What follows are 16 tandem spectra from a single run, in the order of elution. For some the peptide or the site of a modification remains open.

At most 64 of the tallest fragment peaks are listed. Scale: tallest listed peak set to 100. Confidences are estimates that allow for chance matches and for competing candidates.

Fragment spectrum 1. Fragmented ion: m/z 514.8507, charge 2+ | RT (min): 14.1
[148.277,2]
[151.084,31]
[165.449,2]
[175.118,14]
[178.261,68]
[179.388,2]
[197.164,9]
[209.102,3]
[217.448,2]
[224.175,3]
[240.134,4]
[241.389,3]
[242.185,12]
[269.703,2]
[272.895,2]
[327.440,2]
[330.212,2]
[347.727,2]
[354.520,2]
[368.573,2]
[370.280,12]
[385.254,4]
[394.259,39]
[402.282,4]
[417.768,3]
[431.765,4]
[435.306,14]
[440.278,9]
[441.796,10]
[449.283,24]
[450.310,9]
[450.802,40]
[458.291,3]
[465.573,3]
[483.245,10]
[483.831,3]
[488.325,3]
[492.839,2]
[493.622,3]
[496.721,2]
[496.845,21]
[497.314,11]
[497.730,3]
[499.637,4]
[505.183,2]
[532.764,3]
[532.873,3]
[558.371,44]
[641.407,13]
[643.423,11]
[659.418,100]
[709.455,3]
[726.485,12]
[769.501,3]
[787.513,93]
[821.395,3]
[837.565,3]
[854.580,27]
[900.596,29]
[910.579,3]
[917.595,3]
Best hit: KIKTGVVKR, probability 95% or KLKEKVKR, probability 5%
More than one peptide fits the precursor and some of the fragments.
Explained intensity: 61% | Bond coverage: 7 of 8
Interpreted peaks (best match): y1 +R (175.118), y3 +VK (402.282), y5 +GV (558.371), y6 +T (659.418), y6^2 (330.212), y7 +K (787.513), y7^2 (394.259), y8 +I (900.596), y8^2 (450.802), b2 +KI (242.185), b3 +K (370.280), b7 (726.485), b8 +K (854.580), y3-NH3 (385.254), y6-H2O (641.407), y7-H2O (769.501), y8-H2O^2 (441.796), b2-H2O (224.175), b7-NH3 (709.455)

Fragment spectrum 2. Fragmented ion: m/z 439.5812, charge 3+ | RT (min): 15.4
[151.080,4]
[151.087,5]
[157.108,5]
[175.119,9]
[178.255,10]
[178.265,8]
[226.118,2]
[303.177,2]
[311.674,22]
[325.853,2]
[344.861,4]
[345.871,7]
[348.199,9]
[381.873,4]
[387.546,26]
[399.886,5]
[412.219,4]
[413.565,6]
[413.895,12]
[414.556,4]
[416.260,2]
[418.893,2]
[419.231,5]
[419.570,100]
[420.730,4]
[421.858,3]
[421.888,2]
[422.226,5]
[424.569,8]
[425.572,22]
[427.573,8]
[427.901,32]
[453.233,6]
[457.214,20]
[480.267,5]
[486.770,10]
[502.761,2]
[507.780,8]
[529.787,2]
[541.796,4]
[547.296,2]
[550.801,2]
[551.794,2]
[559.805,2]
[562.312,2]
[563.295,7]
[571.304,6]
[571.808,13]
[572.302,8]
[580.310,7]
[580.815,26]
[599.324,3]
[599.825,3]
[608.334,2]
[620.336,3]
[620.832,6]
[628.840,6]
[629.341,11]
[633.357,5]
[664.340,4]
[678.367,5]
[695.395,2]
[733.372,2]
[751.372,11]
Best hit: RVRPGEYRQR, probability 99%
Explained intensity: 31% | Bond coverage: 6 of 9
Interpreted peaks: y1 +R (175.119), y2 +Q (303.177), y4^2 +YR (311.674), y5 +E (751.372), y7^2 +PG (453.233), y9^2 +VR (580.815), y9^3 (387.546), b6 (695.395), b6^2 (348.199), b8^2 +YR (507.780), b9^2 +Q (571.808), y1-H2O (157.108), y5-H2O (733.372), y9-NH3^2 (572.302), b6-NH3 (678.367), b7-H2O^2 (420.730), b9-NH3^2 (563.295)

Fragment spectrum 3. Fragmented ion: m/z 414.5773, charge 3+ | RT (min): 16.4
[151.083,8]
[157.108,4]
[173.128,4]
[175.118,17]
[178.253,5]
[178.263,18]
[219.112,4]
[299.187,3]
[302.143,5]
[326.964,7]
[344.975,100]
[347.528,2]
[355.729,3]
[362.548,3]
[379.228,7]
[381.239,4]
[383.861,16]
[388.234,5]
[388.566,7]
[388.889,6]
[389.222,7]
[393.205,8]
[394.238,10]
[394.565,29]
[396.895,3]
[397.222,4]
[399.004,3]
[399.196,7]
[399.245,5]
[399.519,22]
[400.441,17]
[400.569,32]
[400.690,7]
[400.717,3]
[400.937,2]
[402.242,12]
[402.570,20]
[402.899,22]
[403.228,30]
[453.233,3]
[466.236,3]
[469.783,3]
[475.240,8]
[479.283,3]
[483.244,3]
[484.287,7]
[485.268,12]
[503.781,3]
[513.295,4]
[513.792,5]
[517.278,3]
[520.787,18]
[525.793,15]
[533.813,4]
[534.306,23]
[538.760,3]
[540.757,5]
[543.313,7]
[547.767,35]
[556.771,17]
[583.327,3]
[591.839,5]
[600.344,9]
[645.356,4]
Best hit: RQRRLEVER, probability 99%
Explained intensity: 17% | Bond coverage: 7 of 8
Interpreted peaks: y1 +R (175.118), y3 +VE (403.228), y5 +LE (645.356), y7^2 +RR (479.283), y8^2 +Q (543.313), b4^2 (299.187), b5^2 +L (355.729), b7^2 +EV (469.783), b8^2 +E (534.306), y1-H2O (157.108), b8-NH3^2 (525.793)

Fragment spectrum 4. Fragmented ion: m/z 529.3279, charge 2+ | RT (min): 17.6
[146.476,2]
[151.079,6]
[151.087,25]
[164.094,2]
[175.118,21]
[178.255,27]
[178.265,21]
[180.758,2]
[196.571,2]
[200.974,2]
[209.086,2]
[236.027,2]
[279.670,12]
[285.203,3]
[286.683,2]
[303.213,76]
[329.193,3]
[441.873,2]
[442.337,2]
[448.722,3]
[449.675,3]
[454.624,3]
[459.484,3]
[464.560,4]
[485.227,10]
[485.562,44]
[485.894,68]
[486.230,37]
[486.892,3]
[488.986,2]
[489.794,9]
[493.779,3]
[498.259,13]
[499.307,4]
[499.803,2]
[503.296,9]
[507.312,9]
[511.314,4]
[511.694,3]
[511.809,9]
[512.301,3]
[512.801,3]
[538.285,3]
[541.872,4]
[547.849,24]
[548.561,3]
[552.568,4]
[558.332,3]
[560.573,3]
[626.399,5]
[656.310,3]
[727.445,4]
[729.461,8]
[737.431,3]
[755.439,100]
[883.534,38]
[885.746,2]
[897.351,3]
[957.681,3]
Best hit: ATRLLAEKR, probability 99%
Explained intensity: 40% | Bond coverage: 5 of 8
Interpreted peaks: y1 +R (175.118), y2 +K (303.213), y4 +AE (503.296), y6 +LL (729.461), b3 +ATR (329.193), b6 +LLA (626.399), b7 +E (755.439), b8 +K (883.534), y2-H2O (285.203), b7-H2O (737.431), a7 (727.445)

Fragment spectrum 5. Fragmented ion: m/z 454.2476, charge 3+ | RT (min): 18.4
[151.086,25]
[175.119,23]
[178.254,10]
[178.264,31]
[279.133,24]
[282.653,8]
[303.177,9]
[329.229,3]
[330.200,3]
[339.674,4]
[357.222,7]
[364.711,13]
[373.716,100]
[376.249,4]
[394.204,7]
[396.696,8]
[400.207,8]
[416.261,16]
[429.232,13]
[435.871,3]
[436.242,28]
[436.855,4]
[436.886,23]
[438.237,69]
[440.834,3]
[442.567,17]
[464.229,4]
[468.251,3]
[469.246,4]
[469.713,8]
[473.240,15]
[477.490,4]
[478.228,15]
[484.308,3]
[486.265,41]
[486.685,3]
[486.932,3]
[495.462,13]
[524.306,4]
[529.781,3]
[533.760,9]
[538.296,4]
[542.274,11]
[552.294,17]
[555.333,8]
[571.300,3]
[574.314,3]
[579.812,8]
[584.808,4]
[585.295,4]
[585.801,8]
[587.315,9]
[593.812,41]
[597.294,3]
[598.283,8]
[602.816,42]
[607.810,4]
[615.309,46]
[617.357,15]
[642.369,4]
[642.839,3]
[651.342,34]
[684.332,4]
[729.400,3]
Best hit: RTVEESSRIQR, probability 99%
Explained intensity: 58% | Bond coverage: 9 of 10
Interpreted peaks: y1 +R (175.119), y2 +Q (303.177), y3 +I (416.261), y5^2 +SR (330.200), y6^2 +S (373.716), y7^2 +E (438.237), y9^2 +VE (552.294), y10^2 +T (602.816), b3 +RTV (357.222), b4 +E (486.265), b5 +E (615.309), b8^2 +SSR (473.240), b9^2 +I (529.781), b10^2 +Q (593.812), y4-NH3 (555.333), y5-NH3 (642.369), y6-NH3 (729.400), y6-H2O^2 (364.711), y7-H2O^2 (429.232), b4-H2O (468.251), b5-H2O (597.294), b5-NH3 (598.283), b6-H2O (684.332), b10-H2O^2 (584.808), b10-NH3^2 (585.295), a3 (329.229), a5 (587.315)

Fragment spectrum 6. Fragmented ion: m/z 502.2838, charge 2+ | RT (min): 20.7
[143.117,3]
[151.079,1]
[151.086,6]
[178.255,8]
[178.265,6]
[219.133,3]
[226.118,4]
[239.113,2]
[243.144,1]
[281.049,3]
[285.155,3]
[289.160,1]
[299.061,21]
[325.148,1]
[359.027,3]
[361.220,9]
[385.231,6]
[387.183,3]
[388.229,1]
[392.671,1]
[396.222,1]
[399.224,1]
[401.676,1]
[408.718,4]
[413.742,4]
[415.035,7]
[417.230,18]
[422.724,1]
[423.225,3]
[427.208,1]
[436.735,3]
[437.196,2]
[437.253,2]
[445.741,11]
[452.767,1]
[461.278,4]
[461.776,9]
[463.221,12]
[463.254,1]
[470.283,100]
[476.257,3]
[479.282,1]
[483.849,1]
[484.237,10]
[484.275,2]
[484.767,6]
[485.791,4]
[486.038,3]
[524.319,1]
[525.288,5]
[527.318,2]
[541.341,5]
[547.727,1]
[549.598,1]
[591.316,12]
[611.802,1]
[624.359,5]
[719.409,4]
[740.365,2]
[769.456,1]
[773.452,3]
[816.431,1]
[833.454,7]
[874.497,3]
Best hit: GLNKKPM(ox)SL, probability 99%
Explained intensity: 52% | Bond coverage: 6 of 8
Interpreted peaks: y2 +SL (219.133), y4 +PM(ox) (463.221), y5 +K (591.316), y6 +K (719.409), y7 +N (833.454), y7^2 (417.230), b3 +GLN (285.155), b5 +KK (541.341), b8^2 +PM(ox)S (436.735), y4-CH4SO (399.224), y5-CH4SO (527.318), y7-CH4SO (769.456), y7-NH3 (816.431), y7-CH4SO^2 (385.231), y7-NH3^2 (408.718), b4-NH3 (396.222), b5-NH3 (524.319), a2 (143.117), p-CH4SO^2 (470.283)

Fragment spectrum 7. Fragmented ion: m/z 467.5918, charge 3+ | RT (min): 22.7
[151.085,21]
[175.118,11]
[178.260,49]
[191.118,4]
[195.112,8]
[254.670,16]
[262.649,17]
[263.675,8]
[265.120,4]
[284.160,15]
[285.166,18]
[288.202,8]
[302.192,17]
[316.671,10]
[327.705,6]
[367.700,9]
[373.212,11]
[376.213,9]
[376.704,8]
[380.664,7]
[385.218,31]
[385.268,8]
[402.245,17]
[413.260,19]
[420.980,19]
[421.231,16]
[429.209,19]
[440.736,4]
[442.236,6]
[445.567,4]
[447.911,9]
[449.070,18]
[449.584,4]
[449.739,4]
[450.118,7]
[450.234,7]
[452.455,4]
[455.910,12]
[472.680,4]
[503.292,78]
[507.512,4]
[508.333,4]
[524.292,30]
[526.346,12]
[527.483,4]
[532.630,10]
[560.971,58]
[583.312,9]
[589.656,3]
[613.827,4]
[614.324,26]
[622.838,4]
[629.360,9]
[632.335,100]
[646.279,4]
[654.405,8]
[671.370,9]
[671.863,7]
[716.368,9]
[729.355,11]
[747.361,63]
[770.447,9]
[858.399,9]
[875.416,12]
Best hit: RQKLQDETNLR, probability 99%
Explained intensity: 55% | Bond coverage: 10 of 10
Interpreted peaks: y1 +R (175.118), y2 +L (288.202), y3 +N (402.245), y4 +T (503.292), y5 +E (632.335), y5^2 (316.671), y6 +D (747.361), y7 +Q (875.416), y10^2 +QKL (622.838), b2 +RQ (285.166), b3 +K (413.260), b4 +L (526.346), b4^2 (263.675), b5 +Q (654.405), b5^2 (327.705), b6^2 +D (385.218), b7^2 +E (449.739), b10^2 +TNL (613.827), y5-H2O (614.324), y6-H2O (729.355), y7-NH3 (858.399), y7-H2O^2 (429.209), b4-H2O (508.333), b4-H2O^2 (254.670), b6-H2O^2 (376.213), b6-NH3^2 (376.704), b7-H2O^2 (440.736), a3 (385.268)

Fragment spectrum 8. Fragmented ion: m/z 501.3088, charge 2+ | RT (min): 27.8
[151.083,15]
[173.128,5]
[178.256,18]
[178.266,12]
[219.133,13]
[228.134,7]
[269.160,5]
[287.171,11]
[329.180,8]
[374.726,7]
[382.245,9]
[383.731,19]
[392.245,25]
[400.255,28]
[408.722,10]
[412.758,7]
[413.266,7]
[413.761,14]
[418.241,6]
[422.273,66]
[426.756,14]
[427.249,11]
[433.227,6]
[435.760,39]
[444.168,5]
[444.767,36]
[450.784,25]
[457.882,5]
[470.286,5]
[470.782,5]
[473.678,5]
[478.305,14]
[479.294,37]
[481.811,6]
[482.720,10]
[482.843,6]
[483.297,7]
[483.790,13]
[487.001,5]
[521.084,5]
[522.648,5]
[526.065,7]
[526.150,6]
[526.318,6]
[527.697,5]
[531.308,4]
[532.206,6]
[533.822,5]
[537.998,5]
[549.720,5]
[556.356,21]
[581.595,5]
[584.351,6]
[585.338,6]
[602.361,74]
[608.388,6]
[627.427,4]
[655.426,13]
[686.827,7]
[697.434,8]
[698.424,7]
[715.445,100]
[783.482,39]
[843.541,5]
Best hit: TGKIRVQSL, probability 99%
Explained intensity: 65% | Bond coverage: 8 of 8
Interpreted peaks: y2 +SL (219.133), y5 +RVQ (602.361), y6 +I (715.445), y7 +K (843.541), y7^2 (422.273), y8^2 +G (450.784), b3 +TGK (287.171), b4 +I (400.255), b5 +R (556.356), b6 +V (655.426), b7 +Q (783.482), b7^2 (392.245), b8^2 +S (435.760), y3-H2O (329.180), y5-H2O (584.351), y5-NH3 (585.338), y6-H2O (697.434), y6-NH3 (698.424), y7-H2O^2 (413.266), y7-NH3^2 (413.761), b3-H2O (269.160), b4-H2O (382.245), b7-NH3^2 (383.731), b8-H2O^2 (426.756), b8-NH3^2 (427.249), a6 (627.427), VQ internal (228.134)

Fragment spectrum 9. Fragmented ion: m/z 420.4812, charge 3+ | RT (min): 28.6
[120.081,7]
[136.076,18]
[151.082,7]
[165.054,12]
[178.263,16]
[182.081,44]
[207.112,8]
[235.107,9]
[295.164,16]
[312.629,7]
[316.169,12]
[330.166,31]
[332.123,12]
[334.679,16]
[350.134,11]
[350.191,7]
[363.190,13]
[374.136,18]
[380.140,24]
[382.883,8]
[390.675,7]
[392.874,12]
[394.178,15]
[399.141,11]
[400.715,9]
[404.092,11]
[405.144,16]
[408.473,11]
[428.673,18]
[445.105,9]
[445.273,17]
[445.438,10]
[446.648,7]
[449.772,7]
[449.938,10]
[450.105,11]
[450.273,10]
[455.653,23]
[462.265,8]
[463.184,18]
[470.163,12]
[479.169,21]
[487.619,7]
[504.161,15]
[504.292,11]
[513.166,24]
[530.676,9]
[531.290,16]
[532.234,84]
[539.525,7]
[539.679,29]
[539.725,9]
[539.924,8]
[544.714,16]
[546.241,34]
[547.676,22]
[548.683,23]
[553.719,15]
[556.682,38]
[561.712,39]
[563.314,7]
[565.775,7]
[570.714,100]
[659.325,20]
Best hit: FSDHHTM(ox)CYC, probability 90%
Explained intensity: 20% | Bond coverage: 4 of 9
Interpreted peaks: y7^2 (455.653), y8^2 +D (513.166), y9^2 +S (556.682), b2 +FS (235.107), b3 +D (350.134), b5^2 +HH (312.629), y7-H2O^2 (446.648), y8-H2O^2 (504.161), y9-H2O^2 (547.676), b3-H2O (332.123), b8-H2O^2 (479.169), a2 (207.112), immonium F (120.081), immonium Y (136.076)

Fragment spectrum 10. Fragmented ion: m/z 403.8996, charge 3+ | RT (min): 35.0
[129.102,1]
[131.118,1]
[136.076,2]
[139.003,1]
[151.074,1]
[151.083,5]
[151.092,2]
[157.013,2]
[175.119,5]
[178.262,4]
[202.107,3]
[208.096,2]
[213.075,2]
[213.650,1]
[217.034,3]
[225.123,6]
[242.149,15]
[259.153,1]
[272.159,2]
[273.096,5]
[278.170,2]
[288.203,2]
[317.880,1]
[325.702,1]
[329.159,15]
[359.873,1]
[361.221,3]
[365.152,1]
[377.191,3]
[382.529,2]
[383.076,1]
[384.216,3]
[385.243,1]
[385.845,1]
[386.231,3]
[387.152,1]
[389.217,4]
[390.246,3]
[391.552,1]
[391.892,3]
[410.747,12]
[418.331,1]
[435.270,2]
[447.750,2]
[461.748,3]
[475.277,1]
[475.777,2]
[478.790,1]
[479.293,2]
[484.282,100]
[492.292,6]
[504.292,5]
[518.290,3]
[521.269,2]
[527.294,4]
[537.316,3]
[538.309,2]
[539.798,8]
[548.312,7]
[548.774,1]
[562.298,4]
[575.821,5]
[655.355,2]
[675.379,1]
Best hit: RLREYGFLR, probability 90%
Explained intensity: 12% | Bond coverage: 7 of 8
Interpreted peaks: y1 +R (175.119), y2 +L (288.203), y3 +F (435.270), y4 +G (492.292), y5 +Y (655.355), y8^2 +LRE (527.294), b3^2 +RLR (213.650), b4^2 +E (278.170), b7^2 +YGF (461.748), b8^2 +L (518.290), b4-NH3 (538.309), immonium Y (136.076)

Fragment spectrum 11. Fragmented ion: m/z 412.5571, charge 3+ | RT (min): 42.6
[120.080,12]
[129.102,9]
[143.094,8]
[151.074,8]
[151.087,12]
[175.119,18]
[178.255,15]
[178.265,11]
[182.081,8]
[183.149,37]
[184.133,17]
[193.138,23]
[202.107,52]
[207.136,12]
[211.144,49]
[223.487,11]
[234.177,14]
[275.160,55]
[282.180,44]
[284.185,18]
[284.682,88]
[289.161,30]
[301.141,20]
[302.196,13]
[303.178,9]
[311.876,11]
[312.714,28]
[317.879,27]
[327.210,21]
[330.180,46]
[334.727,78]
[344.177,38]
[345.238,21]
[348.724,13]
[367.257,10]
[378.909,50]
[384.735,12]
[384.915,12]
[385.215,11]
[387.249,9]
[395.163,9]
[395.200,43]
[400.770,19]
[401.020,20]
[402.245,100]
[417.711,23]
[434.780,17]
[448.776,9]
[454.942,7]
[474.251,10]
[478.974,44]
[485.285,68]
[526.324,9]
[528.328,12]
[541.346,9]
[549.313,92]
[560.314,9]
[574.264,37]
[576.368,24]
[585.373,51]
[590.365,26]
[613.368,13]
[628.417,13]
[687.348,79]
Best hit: KAMENLFINR, probability 99%
Explained intensity: 29% | Bond coverage: 5 of 9
Interpreted peaks: y1 +R (175.119), y2 +N (289.161), y3 +I (402.245), y4 +F (549.313), y4^2 (275.160), b5 (574.264), b6 +L (687.348), b6^2 (344.177), b7^2 +F (417.711), b8^2 +I (474.251), y3-NH3 (385.215), immonium F (120.080)

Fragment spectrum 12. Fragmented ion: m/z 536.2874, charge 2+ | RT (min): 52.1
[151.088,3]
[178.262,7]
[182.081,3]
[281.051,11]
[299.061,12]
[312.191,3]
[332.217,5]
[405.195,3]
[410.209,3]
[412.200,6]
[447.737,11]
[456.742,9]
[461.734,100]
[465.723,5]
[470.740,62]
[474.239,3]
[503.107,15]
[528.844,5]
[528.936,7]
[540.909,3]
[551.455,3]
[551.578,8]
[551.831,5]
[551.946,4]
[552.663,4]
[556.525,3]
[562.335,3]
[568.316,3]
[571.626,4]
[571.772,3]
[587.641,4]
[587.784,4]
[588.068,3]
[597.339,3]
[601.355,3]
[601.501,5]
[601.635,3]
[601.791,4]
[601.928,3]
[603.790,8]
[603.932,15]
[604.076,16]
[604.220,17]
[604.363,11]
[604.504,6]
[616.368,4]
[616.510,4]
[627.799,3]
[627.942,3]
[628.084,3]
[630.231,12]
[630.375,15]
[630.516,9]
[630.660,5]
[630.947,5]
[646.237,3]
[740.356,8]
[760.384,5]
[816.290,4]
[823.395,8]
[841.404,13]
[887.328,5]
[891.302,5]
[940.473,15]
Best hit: TPINEGQTVL, probability 90%
Explained intensity: 11% | Bond coverage: 4 of 9
Interpreted peaks: y3 +TVL (332.217), y7 (760.384), b3 +TPI (312.191), b7 (740.356), b8 +T (841.404), b9 +V (940.473), b8-H2O (823.395)

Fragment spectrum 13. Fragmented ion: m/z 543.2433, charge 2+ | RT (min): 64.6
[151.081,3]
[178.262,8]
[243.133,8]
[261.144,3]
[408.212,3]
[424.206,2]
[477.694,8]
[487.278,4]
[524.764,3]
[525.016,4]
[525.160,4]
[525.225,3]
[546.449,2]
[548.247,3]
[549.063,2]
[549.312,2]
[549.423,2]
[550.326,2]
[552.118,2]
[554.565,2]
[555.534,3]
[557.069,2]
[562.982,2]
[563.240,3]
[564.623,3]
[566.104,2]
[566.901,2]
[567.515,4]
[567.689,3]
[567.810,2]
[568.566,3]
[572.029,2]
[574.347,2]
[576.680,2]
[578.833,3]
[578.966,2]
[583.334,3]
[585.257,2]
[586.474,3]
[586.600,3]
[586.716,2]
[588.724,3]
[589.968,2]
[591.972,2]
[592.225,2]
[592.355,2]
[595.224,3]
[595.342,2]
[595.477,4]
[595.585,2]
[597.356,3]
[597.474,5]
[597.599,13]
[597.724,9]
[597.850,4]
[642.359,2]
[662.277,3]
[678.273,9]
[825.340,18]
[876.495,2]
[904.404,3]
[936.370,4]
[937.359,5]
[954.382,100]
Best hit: YPTNSDFEL, probability 99%
Explained intensity: 48% | Bond coverage: 4 of 8
Interpreted peaks: y2 +EL (261.144), y3 +F (408.212), b5 (563.240), b6 +D (678.273), b7 +F (825.340), b8 +E (954.382), y2-H2O (243.133), y8-H2O (904.404), b8-H2O (936.370), b8-NH3 (937.359), PTNSDF internal (662.277)

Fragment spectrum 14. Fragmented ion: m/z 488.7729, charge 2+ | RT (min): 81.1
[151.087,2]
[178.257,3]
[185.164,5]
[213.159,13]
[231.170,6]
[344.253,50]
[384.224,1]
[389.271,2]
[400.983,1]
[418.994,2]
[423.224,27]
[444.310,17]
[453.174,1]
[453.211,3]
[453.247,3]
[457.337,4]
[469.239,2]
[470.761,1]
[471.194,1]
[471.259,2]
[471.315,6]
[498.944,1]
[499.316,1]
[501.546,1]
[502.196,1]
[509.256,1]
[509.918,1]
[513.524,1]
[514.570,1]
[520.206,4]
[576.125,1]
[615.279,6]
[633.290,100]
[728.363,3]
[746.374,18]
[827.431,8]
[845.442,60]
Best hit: EM(ox)KDIIVL, probability 65% or TASEMILVL, probability 25%
More than one peptide fits the precursor and some of the fragments.
Interpreted peaks (best match): y2 +VL (231.170), y3 +I (344.253), y4 +I (457.337), b4 (520.206), b5 +I (633.290), b6 +I (746.374), b7 +V (845.442), b7^2 (423.224), y2-H2O (213.159), b4-H2O (502.196), b5-H2O (615.279), b6-H2O (728.363), b7-H2O (827.431)

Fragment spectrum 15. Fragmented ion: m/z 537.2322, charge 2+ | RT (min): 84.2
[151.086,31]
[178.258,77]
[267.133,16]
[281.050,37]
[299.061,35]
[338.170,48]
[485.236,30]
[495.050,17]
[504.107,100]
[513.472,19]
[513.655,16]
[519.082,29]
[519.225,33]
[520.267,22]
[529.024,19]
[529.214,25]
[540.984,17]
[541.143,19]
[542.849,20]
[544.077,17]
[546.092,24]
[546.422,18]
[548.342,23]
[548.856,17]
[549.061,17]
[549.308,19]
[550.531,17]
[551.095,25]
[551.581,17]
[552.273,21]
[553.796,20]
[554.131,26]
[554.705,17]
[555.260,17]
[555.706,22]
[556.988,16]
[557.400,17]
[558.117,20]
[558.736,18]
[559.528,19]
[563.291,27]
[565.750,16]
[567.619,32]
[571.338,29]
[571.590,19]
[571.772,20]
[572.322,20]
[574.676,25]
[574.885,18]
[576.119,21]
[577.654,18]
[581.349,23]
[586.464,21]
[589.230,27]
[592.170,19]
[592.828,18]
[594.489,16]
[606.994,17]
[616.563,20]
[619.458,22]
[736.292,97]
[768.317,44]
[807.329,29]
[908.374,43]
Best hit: TWDDAFATF, probability 95%
Explained intensity: 20% | Bond coverage: 4 of 8
Interpreted peaks: y2 +TF (267.133), y3 +A (338.170), y4 +F (485.236), b5 (589.230), b6 +F (736.292), b7 +A (807.329), b8 +T (908.374), y7-H2O (768.317)

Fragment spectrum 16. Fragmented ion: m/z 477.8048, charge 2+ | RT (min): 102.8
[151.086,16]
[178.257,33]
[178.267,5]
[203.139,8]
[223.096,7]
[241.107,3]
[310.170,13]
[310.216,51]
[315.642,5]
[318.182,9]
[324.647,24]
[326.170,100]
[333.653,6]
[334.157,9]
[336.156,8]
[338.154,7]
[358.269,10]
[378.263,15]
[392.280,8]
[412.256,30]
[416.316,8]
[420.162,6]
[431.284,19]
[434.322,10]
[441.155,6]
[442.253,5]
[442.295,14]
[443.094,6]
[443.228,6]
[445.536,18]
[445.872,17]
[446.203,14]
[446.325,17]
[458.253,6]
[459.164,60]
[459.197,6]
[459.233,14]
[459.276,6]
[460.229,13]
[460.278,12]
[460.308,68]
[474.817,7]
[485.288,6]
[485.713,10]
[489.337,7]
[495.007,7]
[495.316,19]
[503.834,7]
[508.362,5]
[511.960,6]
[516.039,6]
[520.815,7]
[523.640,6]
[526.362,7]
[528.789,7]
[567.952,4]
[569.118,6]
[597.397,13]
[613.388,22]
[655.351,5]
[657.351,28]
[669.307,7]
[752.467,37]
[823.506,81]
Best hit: FPLAPLLAL, probability 90%
Explained intensity: 14% | Bond coverage: 4 of 8
Interpreted peaks: y2 +AL (203.139), y5 +PLL (526.362), y6 +A (597.397), b7 (752.467), b8 +A (823.506)

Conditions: The sample was taken from Homo sapiens. The sample: material: brain tumor tissue; clinical group: medulloblastoma; extract: HLA class I immunoprecipitation (W6/32). Protease digestion: not performed. Fragmentation by CID; spectra measured on Orbitrap Fusion Lumos.